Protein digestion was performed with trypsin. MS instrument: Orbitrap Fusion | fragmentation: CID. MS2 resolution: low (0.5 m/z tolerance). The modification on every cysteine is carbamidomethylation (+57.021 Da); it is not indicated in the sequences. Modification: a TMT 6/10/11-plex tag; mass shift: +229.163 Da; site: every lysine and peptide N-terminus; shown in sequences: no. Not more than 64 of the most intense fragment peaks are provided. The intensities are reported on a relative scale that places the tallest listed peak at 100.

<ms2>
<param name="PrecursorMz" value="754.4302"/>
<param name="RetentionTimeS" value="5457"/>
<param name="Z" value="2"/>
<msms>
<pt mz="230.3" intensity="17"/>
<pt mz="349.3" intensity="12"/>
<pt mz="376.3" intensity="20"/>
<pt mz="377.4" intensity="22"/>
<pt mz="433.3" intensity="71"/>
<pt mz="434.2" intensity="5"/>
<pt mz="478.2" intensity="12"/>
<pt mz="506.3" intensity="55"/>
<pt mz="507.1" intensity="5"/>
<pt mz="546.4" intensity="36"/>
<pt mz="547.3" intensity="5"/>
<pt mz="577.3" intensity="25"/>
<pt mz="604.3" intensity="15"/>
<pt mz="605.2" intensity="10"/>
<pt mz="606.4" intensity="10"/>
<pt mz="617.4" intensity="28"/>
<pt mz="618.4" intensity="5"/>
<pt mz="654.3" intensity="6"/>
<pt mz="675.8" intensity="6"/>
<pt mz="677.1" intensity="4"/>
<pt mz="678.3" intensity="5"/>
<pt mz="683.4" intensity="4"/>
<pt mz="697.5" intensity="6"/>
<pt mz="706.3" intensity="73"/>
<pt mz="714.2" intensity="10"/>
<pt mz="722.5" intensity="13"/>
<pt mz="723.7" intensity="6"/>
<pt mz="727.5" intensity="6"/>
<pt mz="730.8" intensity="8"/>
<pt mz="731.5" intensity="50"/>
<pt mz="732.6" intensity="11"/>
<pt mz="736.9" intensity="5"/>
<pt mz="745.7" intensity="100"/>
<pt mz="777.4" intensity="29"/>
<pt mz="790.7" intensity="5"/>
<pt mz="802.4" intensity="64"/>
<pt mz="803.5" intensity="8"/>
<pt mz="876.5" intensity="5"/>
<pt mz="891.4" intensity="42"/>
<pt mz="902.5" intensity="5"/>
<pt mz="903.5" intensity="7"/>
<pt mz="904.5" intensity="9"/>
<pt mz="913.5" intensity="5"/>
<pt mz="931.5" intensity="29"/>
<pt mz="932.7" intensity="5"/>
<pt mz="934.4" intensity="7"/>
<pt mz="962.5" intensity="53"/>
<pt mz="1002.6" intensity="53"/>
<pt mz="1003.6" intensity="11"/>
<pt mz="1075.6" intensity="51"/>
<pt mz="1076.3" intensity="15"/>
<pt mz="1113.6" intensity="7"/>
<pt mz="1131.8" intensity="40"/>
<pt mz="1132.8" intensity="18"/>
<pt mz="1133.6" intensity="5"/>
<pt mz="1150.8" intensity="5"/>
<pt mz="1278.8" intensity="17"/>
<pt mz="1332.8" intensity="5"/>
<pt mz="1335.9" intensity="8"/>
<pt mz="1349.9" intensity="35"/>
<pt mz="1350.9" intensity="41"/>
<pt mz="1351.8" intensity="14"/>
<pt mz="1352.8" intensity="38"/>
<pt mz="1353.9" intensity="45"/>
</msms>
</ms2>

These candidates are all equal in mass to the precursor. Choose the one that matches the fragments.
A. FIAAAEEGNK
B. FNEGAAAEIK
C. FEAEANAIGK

It's C: FEAEANAIGK.

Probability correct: 99%
Matched peaks:
349.3	a1
376.3	y1
377.4	b1
433.3	y2
434.2	y2 isotope
478.2	a2
506.3	b2
507.1	b2 isotope
546.4	y3
547.3	y3 isotope
577.3	b3
617.4	y4
618.4	y4 isotope
678.3	a4
706.3	b4
731.5	y5
732.6	y5 isotope
745.7	parent-18^2+
777.4	b5
802.4	y6
803.5	y6 isotope
891.4	b6
913.5	y7-18
931.5	y7
934.4	a7
962.5	b7
1002.6	y8
1003.6	y8 isotope
1075.6	b8
1113.6	y9-18
1131.8	y9
1132.8	y9 isotope